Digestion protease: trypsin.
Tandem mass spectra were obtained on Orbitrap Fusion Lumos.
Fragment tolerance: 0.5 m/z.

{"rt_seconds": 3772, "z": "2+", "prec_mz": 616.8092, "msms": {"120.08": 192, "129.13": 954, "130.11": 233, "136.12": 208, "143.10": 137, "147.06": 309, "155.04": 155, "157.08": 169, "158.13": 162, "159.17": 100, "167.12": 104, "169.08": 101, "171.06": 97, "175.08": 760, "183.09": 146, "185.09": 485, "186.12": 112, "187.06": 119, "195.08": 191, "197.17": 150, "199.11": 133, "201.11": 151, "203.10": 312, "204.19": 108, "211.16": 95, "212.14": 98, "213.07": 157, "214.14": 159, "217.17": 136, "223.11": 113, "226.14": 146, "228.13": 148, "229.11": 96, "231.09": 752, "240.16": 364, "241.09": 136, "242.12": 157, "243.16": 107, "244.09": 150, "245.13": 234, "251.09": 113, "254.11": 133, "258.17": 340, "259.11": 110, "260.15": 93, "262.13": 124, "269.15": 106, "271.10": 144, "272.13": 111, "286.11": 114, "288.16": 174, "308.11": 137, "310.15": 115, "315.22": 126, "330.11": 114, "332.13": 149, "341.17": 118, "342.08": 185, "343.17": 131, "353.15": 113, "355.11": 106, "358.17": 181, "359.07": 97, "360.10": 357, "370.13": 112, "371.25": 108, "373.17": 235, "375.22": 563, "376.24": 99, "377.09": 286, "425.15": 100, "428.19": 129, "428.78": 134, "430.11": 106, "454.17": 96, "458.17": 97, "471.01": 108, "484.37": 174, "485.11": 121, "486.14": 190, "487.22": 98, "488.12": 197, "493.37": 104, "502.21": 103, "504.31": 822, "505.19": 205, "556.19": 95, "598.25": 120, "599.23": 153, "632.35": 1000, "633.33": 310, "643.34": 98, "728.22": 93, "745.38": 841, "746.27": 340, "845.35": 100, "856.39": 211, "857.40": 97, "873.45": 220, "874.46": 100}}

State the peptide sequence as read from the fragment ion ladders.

The neutral mass is 1231.604 Da for the 2+ precursor at m/z 616.8092.

y series (read from the C-terminus; start 19.018, water plus a proton):
y1 175.08: +156.06 = R
y2 288.16: +113.08 = L/I
y3 375.22: +87.06 = S
y4 504.31: +129.09 = E
y5 632.35: +128.04 = K/Q
y6 745.38: +113.03 = L/I
y7 873.45: +128.07 = K/Q
Delta (MH+ - last y): 359.16 = a stretch that the mass alone does not identify

b series, read from the N-terminus, beginning at a proton (1.007):
b2 231.09: +230.08 = a gap, perhaps D + D, or E + T, or M + V
b3 360.10: +129.01 = E
b4 488.12: +128.02 = K/Q

Together the steps give (230.08 Da)E(K/Q)L(K/Q)ESLR, with each open stretch written as its mass. Each L may be isoleucine.

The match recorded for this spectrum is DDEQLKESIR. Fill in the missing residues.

Gap 230.08 -> DD (230.054)
The whole peptide comes to 1231.604 Da, against 1231.604 measured.

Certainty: almost certain
Interpreted peaks: y1 +R = 175.08; y2 +I = 288.16; y3 +S = 375.22; y4 +E = 504.31; y5 +K = 632.35; y6 +L = 745.38; y7 +Q = 873.45; b2 +DD = 231.09; b3 +E = 360.10; b4 +Q = 488.12; y1-H2O = 157.08; y3-NH3 = 358.17; b2-H2O = 213.07; b3-H2O = 342.08; a2 = 203.10; a3 = 332.13; y3 M+1 = 376.24; y4 M+1 = 505.19; y5 M+1 = 633.33; y6 M+1 = 746.27; y7 M+1 = 874.46